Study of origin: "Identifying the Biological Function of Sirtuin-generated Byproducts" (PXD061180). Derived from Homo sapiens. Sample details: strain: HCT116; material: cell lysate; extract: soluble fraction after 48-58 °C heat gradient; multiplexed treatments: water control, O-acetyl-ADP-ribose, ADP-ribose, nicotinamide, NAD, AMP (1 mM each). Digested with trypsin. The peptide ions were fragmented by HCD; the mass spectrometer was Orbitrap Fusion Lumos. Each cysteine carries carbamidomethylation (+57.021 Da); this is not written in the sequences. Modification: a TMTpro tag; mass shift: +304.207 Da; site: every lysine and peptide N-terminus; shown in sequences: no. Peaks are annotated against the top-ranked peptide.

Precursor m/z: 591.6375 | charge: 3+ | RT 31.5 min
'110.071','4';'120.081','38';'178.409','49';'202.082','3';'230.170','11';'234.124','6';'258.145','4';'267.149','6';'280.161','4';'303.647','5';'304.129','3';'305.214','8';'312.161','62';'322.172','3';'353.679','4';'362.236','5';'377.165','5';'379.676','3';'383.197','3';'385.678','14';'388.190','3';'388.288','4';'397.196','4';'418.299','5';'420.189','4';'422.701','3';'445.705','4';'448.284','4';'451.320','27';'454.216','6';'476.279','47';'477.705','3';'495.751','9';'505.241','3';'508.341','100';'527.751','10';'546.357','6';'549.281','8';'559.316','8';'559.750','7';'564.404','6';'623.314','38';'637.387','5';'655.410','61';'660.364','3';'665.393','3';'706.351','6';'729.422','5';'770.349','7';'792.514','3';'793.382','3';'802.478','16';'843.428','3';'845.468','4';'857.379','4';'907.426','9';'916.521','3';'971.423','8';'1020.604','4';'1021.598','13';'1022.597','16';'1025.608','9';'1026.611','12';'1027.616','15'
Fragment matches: y1 = 451.320 | y2 = 508.341 | y3 = 655.410 | y4 = 802.478 | y5 = 916.521 | b1 = 362.236 | b2 = 476.279 | b3 = 623.314 | b4 = 770.349 | b5 = 857.379 | b6 = 971.423 | b3-CH4SO = 559.316 | b4-CH4SO = 706.351 | b5-CH4SO = 793.382 | b6-CH4SO = 907.426 | a2 = 448.284 | internal SN = 202.082 | immonium F = 120.081 | whole tag = 305.214
Peptide: GNM(+15.99)M(+15.99)SNFFGK
Confidence: near certain, 99%
Other candidates: nothing close
Precursor error: +1.4 ppm
Share of listed intensity explained: 52%
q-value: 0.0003
Source protein: DNA polymerase delta subunit 3 (POLD3, Q15054)
Protein's organism: Homo sapiens
Neutral mass: 1771.891 Da
Residues the ladder does not order: none